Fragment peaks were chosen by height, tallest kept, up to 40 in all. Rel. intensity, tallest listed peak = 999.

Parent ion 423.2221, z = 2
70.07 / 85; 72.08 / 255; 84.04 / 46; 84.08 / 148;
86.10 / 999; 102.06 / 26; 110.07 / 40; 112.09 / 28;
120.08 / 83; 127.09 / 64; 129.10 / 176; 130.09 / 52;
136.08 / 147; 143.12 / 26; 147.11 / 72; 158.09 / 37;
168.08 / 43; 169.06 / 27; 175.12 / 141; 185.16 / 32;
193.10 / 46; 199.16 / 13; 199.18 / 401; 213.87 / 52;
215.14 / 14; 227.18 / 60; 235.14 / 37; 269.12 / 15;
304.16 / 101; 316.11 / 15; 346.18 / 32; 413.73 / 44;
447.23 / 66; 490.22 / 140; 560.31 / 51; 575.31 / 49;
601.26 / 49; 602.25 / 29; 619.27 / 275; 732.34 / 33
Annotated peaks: 84.04 immonium E-H2O, 86.10 immonium L/I, 102.06 immonium E, 112.09 immonium R-NH3, 158.09 y1-NH3, 175.12 y1, 199.18 a2, 227.18 b2, 304.16 y2, 316.11 int EGE, 490.22 y4, 601.26 y5-H2O, 619.27 y5
Candidates, best first:
1) LIEGEER: 0.99
Calculated mass: 844.4290 Da | Mass error: +0.7 ppm | Residues whose order the peaks leave open: G4-E5

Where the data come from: This sample is of Dreissena polymorpha origin. The digestion used trypsin. Acquired on Q Exactive.